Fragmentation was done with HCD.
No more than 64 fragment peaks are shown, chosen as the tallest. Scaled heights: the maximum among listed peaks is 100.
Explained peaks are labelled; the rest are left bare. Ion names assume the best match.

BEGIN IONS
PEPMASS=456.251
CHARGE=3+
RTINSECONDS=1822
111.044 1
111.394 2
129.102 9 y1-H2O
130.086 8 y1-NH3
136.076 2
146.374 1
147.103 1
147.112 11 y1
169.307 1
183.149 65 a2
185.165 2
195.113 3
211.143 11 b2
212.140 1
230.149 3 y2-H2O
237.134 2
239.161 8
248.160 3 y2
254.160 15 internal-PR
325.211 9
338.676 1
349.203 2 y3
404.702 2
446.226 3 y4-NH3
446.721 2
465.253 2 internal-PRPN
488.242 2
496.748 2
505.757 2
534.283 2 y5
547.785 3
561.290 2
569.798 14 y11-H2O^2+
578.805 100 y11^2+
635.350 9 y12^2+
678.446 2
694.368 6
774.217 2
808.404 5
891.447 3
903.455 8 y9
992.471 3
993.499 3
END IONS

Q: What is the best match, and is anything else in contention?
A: PLPRPNGTANTTK
Probability: 0.99
Competing matches: none

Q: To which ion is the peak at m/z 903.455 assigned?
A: The peak at m/z 903.455 belongs to y9, i.e. the last 9 residues (PNGTANTTK), charge 1+.

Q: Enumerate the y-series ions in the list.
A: y1, y2, y3, y5, y9, y11 and y12.

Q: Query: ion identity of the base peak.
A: m/z 578.805 is identified as y11^2+, representing the last 11 residues (PRPNGTANTTK), charge 2+.